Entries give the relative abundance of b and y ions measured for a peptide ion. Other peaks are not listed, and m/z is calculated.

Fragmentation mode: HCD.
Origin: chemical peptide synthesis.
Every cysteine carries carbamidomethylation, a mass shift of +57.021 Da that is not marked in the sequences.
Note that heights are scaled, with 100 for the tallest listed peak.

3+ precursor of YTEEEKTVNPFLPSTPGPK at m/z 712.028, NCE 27
683.3723	100 [y7]
796.4564	23 [y8]
342.1898	23 [y7++]
596.2800	16 [b10++]
1094.5000	15 [b9]
520.7924	15 [y10++]
1040.5775	12 [y10]
935.4833	11 [y17++]
398.2398	11 [y4]
265.1183	10 [b2]
547.7537	8 [b9++]
669.8143	7 [b11++]
943.5247	5 [y9]
980.4571	5 [b8]
986.0071	5 [y18++]
806.4407	4 [y15++]
147.1128	3 [y1]
1338.6212	3 [b11]
398.7318	3 [y8++]
881.3887	3 [b7]
586.3195	3 [y6]
870.9620	3 [y16++]
1154.6205	3 [y11]
726.3563	2 [b12++]
499.2875	2 [y5]
577.8138	2 [y11++]

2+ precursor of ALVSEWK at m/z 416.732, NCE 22
648.3351	100 [y5]
549.2667	38 [y4]
185.1284	36 [b2]
333.1921	10 [y2]
324.6712	7 [y5++]
761.4192	5 [y6]
284.1969	4 [b3]
381.2133	4 [y6++]
462.2347	3 [y3]
147.1128	1 [y1]
371.2289	1 [b4]
500.2715	1 [b5]

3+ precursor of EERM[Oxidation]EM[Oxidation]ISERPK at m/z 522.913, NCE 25
616.3413	100 [y5]
419.6571	43 [b6++]
729.4254	38 [y6]
529.3093	30 [y4]
654.8235	15 [y10++]
308.6743	15 [y5++]
838.3069	14 [b6]
438.7340	12 [y7++]
365.2163	10 [y6++]
476.1992	9 [b7++]
519.7151	9 [b8++]
691.2715	9 [b5]
662.2870	8 [b10++]
400.2667	7 [y3]
244.1656	5 [y2]
719.3448	4 [y11++]
346.1394	4 [b5++]
200.6370	4 [y3++]
259.0925	3 [b2]
503.2553	2 [y8++]
710.8134	2 [b11++]
562.2290	2 [b4]
951.3911	2 [b7]
876.4608	2 [y7]
265.1583	1 [y4++]
576.7730	1 [y9++]
415.1936	1 [b3]
147.1128	1 [y1]
1167.4657	1 [b9]
584.2365	1 [b9++]

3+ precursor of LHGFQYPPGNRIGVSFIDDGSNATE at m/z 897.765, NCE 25
1222.0931	100 [b23++]
249.1081	97 [y2]
942.4994	67 [b17++]
768.9072	59 [b14++]
746.3621	50 [b6]
1186.5746	45 [b22++]
885.9573	37 [b16++]
1000.0129	35 [b18++]
148.0604	35 [y1]
1129.5531	33 [b21++]
1057.5264	33 [b19++]
690.8622	28 [b12++]
812.4232	26 [b15++]
973.4661	25 [y19++]
843.4148	25 [b7]
634.3202	20 [b11++]
251.1503	17 [b2]
1086.0371	17 [b20++]
1272.6169	14 [b24++]
719.3729	8 [b13++]
583.2987	8 [b5]
808.2955	7 [y8]
320.1452	7 [y3]
422.2110	6 [b7++]

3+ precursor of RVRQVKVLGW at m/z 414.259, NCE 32
384.2536	100 [b6++]
518.8405	87 [b9++]
205.0972	76 [y1]
433.7878	59 [b7++]
262.1186	49 [y2]
490.3298	42 [b8++]
639.4049	9 [b5]
320.2061	7 [b5++]
375.2027	6 [y3]
767.4999	6 [b6]
270.6719	6 [b4++]
412.2779	4 [b3]
206.6426	3 [b3++]
415.2502	3 [y7++]

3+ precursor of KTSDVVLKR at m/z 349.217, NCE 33
175.1190	100 [y1]
416.2980	83 [y3]
515.3664	53 [y4]
303.2139	35 [y2]
614.4348	21 [y5]
729.4617	20 [y6]
816.4938	11 [y7]
531.2773	11 [b5]
365.2345	3 [y6++]
208.6526	3 [y3++]
159.0946	1 [b3++]

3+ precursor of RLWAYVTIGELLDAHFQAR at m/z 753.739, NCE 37
729.3791	100 [y6]
844.4060	79 [y7]
957.4901	69 [y8]
690.3722	64 [b5]
1189.6365	63 [b10]
890.4883	62 [b7]
521.2831	54 [y4]
175.1190	47 [y1]
789.4406	44 [b6]
1256.6382	41 [y11]
658.3420	38 [y5]
1060.5939	38 [b9]
527.3089	28 [b4]
329.6746	23 [y5++]
445.7478	22 [b7++]
1530.8315	20 [b13]
1302.7205	17 [b11]
1070.5741	16 [y9]
1369.7223	16 [y12]
374.2146	15 [y3]
1199.6167	13 [y10]
479.2487	13 [y8++]
246.1561	12 [y2]

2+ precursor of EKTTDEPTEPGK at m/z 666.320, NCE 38
301.1870	100 [y3]
628.3301	29 [y6]
204.1343	20 [y2]
1074.4950	14 [y10]
258.1448	11 [b2]
147.1128	10 [y1]
973.4473	9 [y9]
757.3727	8 [y7]
359.1925	7 [b3]
872.3996	7 [y8]
430.2296	4 [y4]
1031.4528	3 [b9]
575.2672	3 [b5]
601.7986	2 [y11++]
531.2773	2 [y5]
704.3098	2 [b6]
902.4102	2 [b8]
460.2402	1 [b4]

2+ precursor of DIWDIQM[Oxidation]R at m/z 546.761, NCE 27
864.4033	100 [y6]
678.3239	93 [y5]
432.7053	90 [y6++]
563.2970	44 [y4]
450.2129	35 [y3]
229.1183	34 [b2]
530.2245	16 [b4]
415.1976	11 [b3]
322.1544	9 [y2]
175.1190	5 [y1]
643.3086	2 [b5]
489.2473	2 [y7++]
282.1521	1 [y4++]
771.3672	1 [b6]
918.4026	1 [b7]

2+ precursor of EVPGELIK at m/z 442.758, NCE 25
328.7025	100 [y6++]
656.3978	47 [y6]
229.1183	8 [b2]
559.3450	4 [y5]
147.1128	2 [y1]
373.2809	1 [y3]
260.1969	1 [y2]
502.3235	1 [y4]
378.2367	1 [y7++]
326.1711	1 [b3]
625.3192	1 [b6]
755.4662	1 [y7]

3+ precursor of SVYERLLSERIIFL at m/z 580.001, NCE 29
776.4483	100 [y12++]
730.4170	18 [b12++]
803.9512	17 [b13++]
132.1019	13 [y1]
187.1077	10 [b2]
694.9166	6 [y11++]
279.1703	6 [y2]
617.3329	4 [b10++]
748.3988	3 [b6]
877.5142	3 [y7]
630.3953	3 [y10++]
673.8750	3 [b11++]
825.9825	2 [y13++]